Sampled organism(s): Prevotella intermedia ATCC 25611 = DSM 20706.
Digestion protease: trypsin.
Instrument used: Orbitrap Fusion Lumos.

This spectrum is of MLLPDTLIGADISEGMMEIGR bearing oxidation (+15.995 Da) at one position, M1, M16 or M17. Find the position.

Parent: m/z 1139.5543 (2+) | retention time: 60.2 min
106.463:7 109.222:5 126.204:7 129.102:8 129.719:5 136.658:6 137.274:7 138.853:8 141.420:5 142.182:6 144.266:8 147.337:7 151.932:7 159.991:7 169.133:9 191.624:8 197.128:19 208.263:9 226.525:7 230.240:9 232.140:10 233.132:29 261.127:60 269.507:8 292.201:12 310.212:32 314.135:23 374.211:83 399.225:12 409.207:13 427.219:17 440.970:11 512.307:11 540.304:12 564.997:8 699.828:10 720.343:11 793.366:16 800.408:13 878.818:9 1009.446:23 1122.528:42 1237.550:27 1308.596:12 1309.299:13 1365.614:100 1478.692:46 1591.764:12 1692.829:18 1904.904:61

The modification is assigned to M1: M[+15.9949]LLPDTLIGADISEGMMEIGR. Supporting ion data: b3 at 374.211, y13 at 1365.614 and y18 at 1904.904. Fit: M1, not M16. Ion(s) b3 at 374.211, y13 at 1365.614 and y18 at 1904.904: match for M1, no match for M17.

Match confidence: 0.99
Assignments: 197.128 b2-CH4SO; 232.140 y2; 233.132 a2; 261.127 b2; 310.212 b3-CH4SO; 314.135 internal-PDT; 374.211 b3; 427.219 internal-LPDT; 540.304 internal-PDTLI; 793.366 y7; 1009.446 y9; 1122.528 y10; 1237.550 y11; 1308.596 y12; 1365.614 y13; 1478.692 y14; 1591.764 y15; 1692.829 y16; 1904.904 y18